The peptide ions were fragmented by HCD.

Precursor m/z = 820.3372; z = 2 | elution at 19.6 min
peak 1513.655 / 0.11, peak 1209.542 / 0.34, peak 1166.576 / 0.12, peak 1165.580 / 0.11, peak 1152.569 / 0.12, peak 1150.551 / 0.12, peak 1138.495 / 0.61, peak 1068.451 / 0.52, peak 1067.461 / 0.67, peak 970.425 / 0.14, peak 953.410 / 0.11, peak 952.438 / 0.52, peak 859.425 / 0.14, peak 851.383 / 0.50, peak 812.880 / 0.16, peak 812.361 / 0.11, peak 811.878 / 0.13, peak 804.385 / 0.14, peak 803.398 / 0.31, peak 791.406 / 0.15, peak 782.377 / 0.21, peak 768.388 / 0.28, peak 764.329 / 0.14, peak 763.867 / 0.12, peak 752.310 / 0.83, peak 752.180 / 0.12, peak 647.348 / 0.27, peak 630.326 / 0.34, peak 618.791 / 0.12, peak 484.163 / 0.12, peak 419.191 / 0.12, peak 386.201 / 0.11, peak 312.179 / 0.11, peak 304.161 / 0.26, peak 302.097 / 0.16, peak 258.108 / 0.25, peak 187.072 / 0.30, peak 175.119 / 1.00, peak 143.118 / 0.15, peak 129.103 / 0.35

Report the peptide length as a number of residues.
15 residues long.

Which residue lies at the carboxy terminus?
Arginine, i.e. R.

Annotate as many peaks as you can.
y1 = 175.119; y6 = 752.310; y9 = 1067.461; y10 = 1138.495; y8 = 952.438; y7 = 851.383; y11 = 1209.542; int(GE) = 187.072; int(GEA) = 258.108; b3 = 302.097; b5-H2O = 484.163

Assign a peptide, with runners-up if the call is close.
EDGEAADTVGC(+57.02)C(+57.02)SLR - near certain, 99%

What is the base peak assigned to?
m/z: 175.119 | Ion: y1 | Description: the last residue (R), charge 1+

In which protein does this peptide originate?
DNA topoisomerase I, mitochondrial (TOP1MT, Q969P6), residues 330 to 344.